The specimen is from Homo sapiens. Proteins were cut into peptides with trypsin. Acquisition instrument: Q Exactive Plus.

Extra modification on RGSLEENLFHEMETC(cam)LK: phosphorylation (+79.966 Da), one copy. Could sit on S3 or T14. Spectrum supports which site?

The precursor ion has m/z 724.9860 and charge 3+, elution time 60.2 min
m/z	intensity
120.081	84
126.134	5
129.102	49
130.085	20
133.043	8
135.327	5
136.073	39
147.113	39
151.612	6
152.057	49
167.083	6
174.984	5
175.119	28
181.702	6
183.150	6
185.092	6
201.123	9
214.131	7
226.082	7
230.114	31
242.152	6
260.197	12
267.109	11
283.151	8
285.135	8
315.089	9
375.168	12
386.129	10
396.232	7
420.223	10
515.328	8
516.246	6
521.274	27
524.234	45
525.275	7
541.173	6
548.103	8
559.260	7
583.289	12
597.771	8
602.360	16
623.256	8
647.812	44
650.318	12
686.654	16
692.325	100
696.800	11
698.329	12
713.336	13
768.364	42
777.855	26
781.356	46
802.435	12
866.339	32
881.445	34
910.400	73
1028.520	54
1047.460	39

The modification is located at S3, i.e. RGS(ph)LEENLFHEMETC(cam)LK. It is S3, and not T14, that fits y8²⁺ at 524.234, y6 at 781.356 and y7 at 910.400.

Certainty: 0.99
Identified fragments:
692.325 prec-H3PO4³⁺
120.081 immonium F
910.400 y7
1028.520 b9-H3PO4
129.102 y1-H2O
781.356 y6
524.234 y8²⁺
647.812 b11-H3PO4²⁺
768.364 b7-H3PO4
147.113 y1
1047.460 y8
881.445 b8-H3PO4
866.339 b7
521.274 y4
777.855 b13-H3PO4²⁺
130.085 y1-NH3
713.336 b12-H3PO4²⁺
650.318 y5
583.289 b10-H3PO4²⁺
260.197 y2
375.168 internal TC(cam)L
267.109 internal HE
696.800 b11²⁺
420.223 y3
285.135 internal FH
623.256 b5
133.043 immonium C(cam)
283.151 b3-H3PO4
597.771 y9²⁺
525.275 b5-H3PO4
396.232 b4-H3PO4
214.131 b2